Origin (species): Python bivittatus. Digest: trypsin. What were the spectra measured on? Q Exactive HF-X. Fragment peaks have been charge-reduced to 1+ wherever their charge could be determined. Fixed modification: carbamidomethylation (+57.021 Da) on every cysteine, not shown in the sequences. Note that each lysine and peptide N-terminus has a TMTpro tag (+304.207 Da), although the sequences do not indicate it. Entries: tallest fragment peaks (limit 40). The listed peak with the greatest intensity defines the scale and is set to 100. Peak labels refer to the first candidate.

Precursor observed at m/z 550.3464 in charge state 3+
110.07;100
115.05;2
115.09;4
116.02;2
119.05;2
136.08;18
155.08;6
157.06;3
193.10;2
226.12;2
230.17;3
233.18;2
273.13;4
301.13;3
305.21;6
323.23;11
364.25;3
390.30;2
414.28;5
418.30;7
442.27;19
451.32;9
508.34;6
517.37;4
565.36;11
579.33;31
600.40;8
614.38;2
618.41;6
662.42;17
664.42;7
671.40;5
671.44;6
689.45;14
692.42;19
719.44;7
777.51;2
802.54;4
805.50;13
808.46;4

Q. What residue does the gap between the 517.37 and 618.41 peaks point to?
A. The step is 101.04; threonine (T) has residue mass 101.05 and matches it.

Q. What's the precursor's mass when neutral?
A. The m/z less the proton mass (1.00728), all multiplied by 3, is 1648.017 Da.

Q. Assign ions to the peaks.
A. 305.21: whole tag, 390.30: a1, 418.30: b1, 451.32: y1, 508.34: y2, 517.37: b2, 565.36: y3, 600.40: b3-H2O, 618.41: b3, 662.42: y4, 671.44: b4-H2O, 689.45: b4, 719.44: y5, 802.54: b5

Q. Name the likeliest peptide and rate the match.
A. IVTAIQGPGGK
Conf.: near certain

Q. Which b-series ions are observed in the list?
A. b1, b2, b3, b4 and b5.